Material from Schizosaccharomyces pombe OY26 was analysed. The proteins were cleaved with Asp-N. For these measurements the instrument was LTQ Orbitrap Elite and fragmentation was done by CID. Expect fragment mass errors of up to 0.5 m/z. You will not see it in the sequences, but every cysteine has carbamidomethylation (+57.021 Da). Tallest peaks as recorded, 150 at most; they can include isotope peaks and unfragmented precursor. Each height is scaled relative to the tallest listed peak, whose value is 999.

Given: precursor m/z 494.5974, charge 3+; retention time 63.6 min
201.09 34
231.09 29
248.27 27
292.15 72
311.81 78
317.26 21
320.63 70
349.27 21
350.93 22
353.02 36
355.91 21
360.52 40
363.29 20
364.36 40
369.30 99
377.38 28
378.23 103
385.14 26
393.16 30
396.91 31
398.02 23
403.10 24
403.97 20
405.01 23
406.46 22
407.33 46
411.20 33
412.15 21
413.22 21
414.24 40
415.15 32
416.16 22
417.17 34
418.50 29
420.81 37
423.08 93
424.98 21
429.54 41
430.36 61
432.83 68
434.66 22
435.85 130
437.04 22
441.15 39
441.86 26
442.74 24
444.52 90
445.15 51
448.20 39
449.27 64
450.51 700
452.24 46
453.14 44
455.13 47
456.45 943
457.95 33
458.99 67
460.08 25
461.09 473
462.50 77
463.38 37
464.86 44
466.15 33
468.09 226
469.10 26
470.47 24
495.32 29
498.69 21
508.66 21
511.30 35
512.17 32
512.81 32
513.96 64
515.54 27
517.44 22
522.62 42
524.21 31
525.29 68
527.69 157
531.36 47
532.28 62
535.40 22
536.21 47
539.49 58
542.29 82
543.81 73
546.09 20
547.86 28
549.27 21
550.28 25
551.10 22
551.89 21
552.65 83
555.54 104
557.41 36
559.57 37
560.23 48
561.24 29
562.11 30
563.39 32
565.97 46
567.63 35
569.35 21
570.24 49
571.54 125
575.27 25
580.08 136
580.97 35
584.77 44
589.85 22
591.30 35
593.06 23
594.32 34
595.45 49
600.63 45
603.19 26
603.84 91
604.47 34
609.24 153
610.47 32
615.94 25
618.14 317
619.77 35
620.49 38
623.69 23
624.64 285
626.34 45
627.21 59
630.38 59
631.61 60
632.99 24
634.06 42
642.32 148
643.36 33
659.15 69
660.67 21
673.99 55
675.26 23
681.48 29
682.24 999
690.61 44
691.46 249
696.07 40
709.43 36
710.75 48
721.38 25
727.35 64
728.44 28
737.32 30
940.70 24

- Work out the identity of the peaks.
  411.20 [y3 +YKT], 542.29 [y4 +M], 727.35 [y6 +GQ], 456.45 [y11³⁺], 642.32 [b5], 378.23 [b6²⁺ +L], 618.14 [b10²⁺], 682.24 [b11²⁺ +K], 450.51 [y11-H2O³⁺], 369.30 [b6-H2O²⁺], 527.69 [b9-H2O²⁺ or b9-NH3²⁺], 609.24 [b10-H2O²⁺ or b10-NH3²⁺], 643.36 [b5 M+1], 728.44 [y6 M+1]

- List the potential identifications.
  DLREKLGQMYKT
How sure: high, 99%

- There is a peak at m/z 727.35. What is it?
  m/z 727.35: y6, the last 6 residues (GQMYKT), charge 1+.